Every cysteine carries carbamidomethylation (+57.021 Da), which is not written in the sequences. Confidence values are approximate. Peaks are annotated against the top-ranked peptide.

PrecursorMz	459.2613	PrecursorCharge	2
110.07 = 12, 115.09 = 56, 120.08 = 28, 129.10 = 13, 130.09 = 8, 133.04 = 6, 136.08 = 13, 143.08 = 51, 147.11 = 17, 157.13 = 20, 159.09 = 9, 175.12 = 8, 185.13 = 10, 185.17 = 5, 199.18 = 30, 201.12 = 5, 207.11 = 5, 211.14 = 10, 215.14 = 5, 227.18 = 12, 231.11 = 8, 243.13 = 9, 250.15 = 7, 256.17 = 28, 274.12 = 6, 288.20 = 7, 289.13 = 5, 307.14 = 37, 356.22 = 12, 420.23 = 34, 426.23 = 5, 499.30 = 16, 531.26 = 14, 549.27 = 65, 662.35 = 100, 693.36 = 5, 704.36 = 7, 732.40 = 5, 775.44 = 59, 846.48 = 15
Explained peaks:
mz,ion
115.09,a2+
129.10,y1-H2O+
130.09,y1-NH3+
133.04,imm(C(cam))
143.08,b2+
147.11,y1+
157.13,int(AL-CO)
185.13,int(AL)
199.18,int(LL-CO)
215.14,int(LE-CO)
227.18,int(LL)
243.13,int(LE)
256.17,b3+
274.12,int(LC)
289.13,y2-H2O+
307.14,y2+
356.22,int(LLE)
420.23,y3+
531.26,y4-H2O+
549.27,y4+
662.35,y5+
775.44,y6+
846.48,y7+
Possible identities: {"AALLELCK": "99%"}
Mods: only the fixed ones; Theoretical neutral mass: 916.5052 Da; Explained intensity: 80%; Cleavages seen: 7 of 7; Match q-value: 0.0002; Precursor neutral mass: 916.508 Da

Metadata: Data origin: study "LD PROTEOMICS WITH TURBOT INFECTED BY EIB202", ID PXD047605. Sample source (organism): Scophthalmus maximus. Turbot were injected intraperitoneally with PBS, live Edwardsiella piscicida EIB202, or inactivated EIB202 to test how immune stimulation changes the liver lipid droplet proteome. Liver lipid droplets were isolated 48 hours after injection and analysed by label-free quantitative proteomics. Liver homogenised in sucrose buffer, lipid droplets purified by ultracentrifugation and washing, proteins extracted; 4D label-free LC-MS/MS on Q Exactive HF. Recorded for this sample: material: liver lipid droplets; time: 48 hours post-injection; treatment: PBS injection (control). Proteins were digested with trypsin. The mass spectrometer used was Q Exactive HF, with HCD as the fragmentation method.